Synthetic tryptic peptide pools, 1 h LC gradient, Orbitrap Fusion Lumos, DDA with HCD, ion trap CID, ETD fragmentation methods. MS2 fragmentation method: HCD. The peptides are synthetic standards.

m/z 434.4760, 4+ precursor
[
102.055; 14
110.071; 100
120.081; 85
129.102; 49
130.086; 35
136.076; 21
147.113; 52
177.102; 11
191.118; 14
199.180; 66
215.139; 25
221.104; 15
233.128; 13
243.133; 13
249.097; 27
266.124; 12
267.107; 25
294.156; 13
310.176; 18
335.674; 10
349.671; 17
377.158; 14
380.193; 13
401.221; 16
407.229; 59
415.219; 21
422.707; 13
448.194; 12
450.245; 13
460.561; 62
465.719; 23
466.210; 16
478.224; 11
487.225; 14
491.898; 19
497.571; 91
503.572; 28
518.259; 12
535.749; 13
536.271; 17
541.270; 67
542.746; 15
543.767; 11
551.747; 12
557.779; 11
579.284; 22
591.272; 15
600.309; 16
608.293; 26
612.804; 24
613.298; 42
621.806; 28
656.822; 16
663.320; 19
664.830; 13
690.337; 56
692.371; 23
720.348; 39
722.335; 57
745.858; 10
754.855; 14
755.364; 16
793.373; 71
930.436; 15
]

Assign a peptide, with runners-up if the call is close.
1. LIEHQALHAGEEPYK (99%)

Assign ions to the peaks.
102.055 [imm. E], 110.071 [imm. H], 129.102 [y1-H2O], 130.086 [y1-NH3], 136.076 [imm. Y], 147.113 [y1], 199.180 [a2], 215.139 [int. IE-CO], 243.133 [int. IE], 249.097 [int. EH-H2O], 266.124 [int. HQ], 267.107 [int. EH], 310.176 [y2], 380.193 [int. IEH], 407.229 [y3], 450.245 [int. HQAL], 460.561 [y12(3+)], 465.719 [y8(2+)], 466.210 [int. EHQA], 503.572 [y13(3+)], 518.259 [y4-H2O], 536.271 [y4], 541.270 [y14(3+)], 557.779 [y10(2+)], 600.309 [b11(2+)], 612.804 [y11-H2O(2+)], 613.298 [y11-NH3(2+)], 621.806 [y11(2+)], 664.830 [b12(2+)], 690.337 [y12(2+)], 692.371 [b6], 722.335 [y6], 745.858 [y13-H2O(2+)], 754.855 [y13(2+)], 755.364 [y13(2+) isotope], 793.373 [y7], 930.436 [y8]

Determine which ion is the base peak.
mz=110.071; ion=imm. H; description=the immonium ion of histidine